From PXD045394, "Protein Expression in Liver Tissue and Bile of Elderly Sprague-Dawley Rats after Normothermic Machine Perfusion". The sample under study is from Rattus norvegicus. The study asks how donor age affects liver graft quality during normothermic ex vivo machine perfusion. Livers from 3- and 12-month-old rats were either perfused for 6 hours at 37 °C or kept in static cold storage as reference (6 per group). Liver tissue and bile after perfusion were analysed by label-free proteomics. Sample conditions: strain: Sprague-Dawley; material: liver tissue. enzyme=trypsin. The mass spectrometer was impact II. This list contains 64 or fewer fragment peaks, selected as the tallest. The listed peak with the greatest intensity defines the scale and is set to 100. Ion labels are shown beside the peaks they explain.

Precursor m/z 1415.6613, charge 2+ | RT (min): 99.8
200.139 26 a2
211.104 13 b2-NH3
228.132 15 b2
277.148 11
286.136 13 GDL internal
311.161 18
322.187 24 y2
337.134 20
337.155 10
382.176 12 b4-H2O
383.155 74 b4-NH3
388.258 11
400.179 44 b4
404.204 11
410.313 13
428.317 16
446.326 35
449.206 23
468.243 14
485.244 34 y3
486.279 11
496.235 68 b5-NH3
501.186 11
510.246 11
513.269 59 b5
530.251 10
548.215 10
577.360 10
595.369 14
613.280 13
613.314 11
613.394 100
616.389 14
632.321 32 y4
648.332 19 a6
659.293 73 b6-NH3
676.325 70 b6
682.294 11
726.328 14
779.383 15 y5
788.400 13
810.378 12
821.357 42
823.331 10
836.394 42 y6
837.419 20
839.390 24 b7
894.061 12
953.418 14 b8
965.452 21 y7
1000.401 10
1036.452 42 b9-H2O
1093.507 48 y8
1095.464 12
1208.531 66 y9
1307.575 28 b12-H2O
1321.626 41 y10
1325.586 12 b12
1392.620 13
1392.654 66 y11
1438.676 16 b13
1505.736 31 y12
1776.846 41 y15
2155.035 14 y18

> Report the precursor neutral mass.
A neutral mass of 2829.308 Da follows from (m/z − 1.00728) × 2.

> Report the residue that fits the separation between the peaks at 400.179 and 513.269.
The peaks are 113.090 apart, matching leucine or isoleucine (L/I) with residue mass 113.084.

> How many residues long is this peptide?
Length: 24 residues.

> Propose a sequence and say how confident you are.
QVGDLYYNTGDVLALDQEGFFYFR (confidence 99%)

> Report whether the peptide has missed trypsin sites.
No missed sites.